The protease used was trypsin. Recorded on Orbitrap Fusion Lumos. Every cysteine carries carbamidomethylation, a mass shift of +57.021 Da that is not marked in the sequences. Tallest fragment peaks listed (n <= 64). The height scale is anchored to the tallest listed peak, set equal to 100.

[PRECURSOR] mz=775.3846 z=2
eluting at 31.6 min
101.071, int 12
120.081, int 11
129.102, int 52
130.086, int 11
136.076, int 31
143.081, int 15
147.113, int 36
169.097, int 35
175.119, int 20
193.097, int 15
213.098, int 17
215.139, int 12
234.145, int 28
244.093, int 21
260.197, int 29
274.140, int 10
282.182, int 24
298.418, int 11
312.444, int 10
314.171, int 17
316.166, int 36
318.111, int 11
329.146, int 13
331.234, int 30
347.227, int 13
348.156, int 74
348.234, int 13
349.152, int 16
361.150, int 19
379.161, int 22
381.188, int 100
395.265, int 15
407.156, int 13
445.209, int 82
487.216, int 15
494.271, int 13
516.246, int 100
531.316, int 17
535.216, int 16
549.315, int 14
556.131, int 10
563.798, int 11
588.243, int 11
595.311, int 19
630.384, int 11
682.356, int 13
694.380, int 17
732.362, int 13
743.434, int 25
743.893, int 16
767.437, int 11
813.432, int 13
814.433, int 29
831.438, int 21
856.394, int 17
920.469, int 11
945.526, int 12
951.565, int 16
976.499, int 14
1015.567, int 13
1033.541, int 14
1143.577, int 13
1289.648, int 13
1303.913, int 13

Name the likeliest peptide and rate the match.
AN(+0.98)GYQALHVTLM(+15.99)SK
ID confidence: 0.98

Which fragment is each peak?
348.156: int LM(+15.99)S
129.102: y1-H2O
147.113: y1
136.076: Imm-Y
234.145: y2
379.161: a4
244.093: b3
831.438: y7
595.311: y5
856.394: b8
531.316: y5-CH4SO
694.380: y6
951.565: y9-CH4SO
349.152: int GYQ
535.216: b5
813.432: y7-H2O
682.356: y12++
1015.567: y9
1289.648: y11-NH3
407.156: b4
101.071: Imm-Q
767.437: y7-CH4SO
630.384: y6-CH4SO
588.243: b6-H2O
130.086: y1-NH3
563.798: y10-NH3++

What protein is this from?
GTP pyrophosphokinase (CTM50_06790, A0A2D3NBN9), residues 326 to 339 (other genes whose proteins hold it: 12).

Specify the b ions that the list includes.
b3, b4, b5 and b8.

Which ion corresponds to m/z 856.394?
What appears at m/z 856.394 is b8, namely the first 8 residues (ANGYQALH), charge 1+.